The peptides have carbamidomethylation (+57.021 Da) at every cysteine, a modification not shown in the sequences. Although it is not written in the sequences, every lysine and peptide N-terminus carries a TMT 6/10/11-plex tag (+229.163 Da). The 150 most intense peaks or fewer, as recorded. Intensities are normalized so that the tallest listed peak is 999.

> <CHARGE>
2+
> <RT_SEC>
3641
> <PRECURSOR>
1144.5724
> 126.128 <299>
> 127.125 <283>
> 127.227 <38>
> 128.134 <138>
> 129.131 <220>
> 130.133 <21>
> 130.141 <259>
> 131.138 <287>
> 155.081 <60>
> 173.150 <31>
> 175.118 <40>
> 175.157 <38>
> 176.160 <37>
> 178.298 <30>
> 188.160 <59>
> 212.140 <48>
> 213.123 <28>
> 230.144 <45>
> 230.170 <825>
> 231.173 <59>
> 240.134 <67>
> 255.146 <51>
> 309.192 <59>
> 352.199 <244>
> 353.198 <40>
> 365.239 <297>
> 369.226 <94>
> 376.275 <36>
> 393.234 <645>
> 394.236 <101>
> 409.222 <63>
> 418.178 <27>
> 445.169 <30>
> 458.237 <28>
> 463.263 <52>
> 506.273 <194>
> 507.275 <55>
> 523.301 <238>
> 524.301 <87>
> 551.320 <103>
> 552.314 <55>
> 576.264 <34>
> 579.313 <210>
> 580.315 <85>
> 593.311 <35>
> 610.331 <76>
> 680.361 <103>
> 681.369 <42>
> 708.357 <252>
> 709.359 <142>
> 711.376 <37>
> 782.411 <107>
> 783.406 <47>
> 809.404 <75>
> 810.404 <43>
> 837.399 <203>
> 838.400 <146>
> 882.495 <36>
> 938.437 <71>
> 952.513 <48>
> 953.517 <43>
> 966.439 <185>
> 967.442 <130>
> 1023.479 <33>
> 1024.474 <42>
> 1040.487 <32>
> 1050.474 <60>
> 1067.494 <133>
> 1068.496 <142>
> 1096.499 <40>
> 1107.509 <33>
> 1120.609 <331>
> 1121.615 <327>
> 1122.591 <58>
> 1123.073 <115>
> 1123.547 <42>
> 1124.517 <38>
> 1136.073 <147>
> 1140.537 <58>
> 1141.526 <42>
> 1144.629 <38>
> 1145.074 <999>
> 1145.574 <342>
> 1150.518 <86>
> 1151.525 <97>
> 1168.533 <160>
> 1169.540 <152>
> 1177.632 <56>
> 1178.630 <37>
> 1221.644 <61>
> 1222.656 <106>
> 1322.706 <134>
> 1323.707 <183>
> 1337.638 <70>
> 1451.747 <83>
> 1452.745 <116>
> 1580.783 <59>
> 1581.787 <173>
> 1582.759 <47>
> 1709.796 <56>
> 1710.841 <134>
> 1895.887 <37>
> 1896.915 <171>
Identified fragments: y1 +R 175.118; y3 +PP 369.226; y5 +PG 523.301; y6 +S 610.331; y7 +T 711.376; y8 +A 782.411; y10 +AV 952.513; y12 +PA 1120.609; y13 +T 1221.644; y14 +T 1322.706; y15 +E 1451.747; y16 +E 1580.783; y18 +WE 1895.887; b1 +Y 393.234; b2 +W 579.313; b3 +E 708.357; b4 +E 837.399; b5 +E 966.439; b6 +T 1067.494; b7 +T 1168.533; y2-NH3 255.146; y3-NH3 352.199; y4-NH3 409.222; y5-NH3 506.273; y6-NH3 593.311; b7-H2O 1150.518; a1 365.239; a2 551.320; a3 680.361; a4 809.404; a7 1140.537; p-NH3++ 1136.073; int. PG 155.081; int. PAA 240.134; int. WEE 445.169; whole tag 230.170; reporter ion 126.128; reporter ion 127.125; reporter ion 128.134; reporter ion 129.131; reporter ion 130.133; reporter ion 130.141; reporter ion 131.138; whole tag 13C 231.173; b1 13C 394.236; y5-NH3 13C 507.275; y5 13C 524.301; b2 13C 580.315; a3 13C 681.369; b3 13C 709.359; a4 13C 810.404; b4 13C 838.400; y10 13C 953.517; b5 13C 967.442; b6 13C 1068.496; y12 13C 1121.615; b7-H2O 13C 1151.525; b7 13C 1169.540; y14 13C 1323.707; y15 13C 1452.745
Sequence: YWEEETTPAAVATSPGPPR (prob. 99%)
Mods: only the fixed ones | Chemical formula: C100[13C]4H155N24[15N]O33 | Monoisotopic mass: 2287.1324 Da | Bonds covered: 14 of 18 | Observed mass: 2287.130 Da

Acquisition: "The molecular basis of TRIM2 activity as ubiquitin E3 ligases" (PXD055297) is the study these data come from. Organisms in this study: Homo sapiens and Mus musculus. Recorded for this sample: method: TMT isobaric labelling, high pH reversed-phase fractionation, nanoLC-MS/MS DDA; fraction: fraction 7. Digestion was done with trypsin. The technique used to fragment the peptides was HCD.